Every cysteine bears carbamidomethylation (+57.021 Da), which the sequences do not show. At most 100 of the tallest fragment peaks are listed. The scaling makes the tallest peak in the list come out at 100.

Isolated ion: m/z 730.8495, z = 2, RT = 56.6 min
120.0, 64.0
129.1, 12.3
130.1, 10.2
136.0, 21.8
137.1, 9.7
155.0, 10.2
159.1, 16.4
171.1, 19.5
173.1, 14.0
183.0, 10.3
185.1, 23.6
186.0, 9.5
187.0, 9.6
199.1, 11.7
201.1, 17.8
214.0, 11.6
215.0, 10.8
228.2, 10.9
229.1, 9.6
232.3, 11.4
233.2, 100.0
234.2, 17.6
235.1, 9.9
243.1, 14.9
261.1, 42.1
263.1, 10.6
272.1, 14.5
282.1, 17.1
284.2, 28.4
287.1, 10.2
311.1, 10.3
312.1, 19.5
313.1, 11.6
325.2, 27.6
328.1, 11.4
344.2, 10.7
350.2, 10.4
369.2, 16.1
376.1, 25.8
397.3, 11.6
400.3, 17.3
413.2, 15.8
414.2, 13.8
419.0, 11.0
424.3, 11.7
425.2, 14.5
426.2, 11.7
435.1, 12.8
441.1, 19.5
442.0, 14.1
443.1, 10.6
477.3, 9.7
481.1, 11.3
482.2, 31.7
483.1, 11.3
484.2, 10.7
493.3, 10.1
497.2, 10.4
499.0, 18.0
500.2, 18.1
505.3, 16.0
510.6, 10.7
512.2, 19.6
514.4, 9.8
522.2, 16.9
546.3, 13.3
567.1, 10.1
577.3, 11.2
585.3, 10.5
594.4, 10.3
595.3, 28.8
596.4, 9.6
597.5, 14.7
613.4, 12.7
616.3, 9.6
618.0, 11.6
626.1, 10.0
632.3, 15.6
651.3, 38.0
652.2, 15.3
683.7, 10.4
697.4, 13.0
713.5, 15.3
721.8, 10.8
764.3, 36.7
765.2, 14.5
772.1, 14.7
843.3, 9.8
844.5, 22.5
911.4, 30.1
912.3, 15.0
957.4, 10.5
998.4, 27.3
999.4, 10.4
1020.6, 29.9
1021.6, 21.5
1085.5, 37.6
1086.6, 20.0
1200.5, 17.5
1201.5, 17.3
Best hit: IFDSSFIESYSR[Label:13C(6)15N(4)] (99%)
Modified residues: a heavy SILAC label on R12
Monoisotopic mass: 1459.6859 Da
Error: -1.0 ppm
Share of listed intensity explained: 36%
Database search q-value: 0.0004
From protein: Midasin (MDN1, Q12019)
Location: 3852-3863
Peak annotations:
120.0  immonium F
136.0  immonium Y
185.1  y1+
233.2  a2+
243.1  b2-H2O+
261.1  b2+
272.1  y2+
376.1  b3+
435.1  y3+ or a4+
522.2  y4+
651.3  y5+
652.2  y5+ M+1
721.8  precursor-H2O++
764.3  y6+
765.2  y6+ M+1
911.4  y7+
912.3  y7+ M+1
998.4  y8+
999.4  y8+ M+1
1085.5  y9+
1086.6  y9+ M+1
1200.5  y10+

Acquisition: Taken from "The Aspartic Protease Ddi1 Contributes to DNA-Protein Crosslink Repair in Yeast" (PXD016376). The sample was obtained from Saccharomyces cerevisiae. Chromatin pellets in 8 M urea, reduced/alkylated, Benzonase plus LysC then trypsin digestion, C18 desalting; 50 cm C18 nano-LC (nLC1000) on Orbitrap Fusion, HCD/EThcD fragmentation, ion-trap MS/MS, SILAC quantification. Experimental condition: material: chromatin fraction. Digestion enzyme: trypsin. Acquisition: HCD on Orbitrap Fusion. Expect fragment mass errors of up to 0.5 m/z.